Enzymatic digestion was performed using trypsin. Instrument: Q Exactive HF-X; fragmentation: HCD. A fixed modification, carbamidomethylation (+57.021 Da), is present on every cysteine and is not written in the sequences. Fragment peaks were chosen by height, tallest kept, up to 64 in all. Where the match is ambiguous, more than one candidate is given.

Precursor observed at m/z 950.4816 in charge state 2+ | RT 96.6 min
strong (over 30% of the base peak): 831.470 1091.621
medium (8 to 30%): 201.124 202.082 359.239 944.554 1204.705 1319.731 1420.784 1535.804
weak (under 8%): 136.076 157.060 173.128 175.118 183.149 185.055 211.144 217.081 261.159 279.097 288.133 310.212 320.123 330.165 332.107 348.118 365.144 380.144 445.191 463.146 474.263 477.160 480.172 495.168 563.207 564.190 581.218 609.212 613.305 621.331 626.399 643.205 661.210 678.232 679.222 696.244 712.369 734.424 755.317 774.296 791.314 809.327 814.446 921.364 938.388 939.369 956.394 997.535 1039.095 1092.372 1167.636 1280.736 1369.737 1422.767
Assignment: unassigned
Precursor neutral mass: 1898.949 Da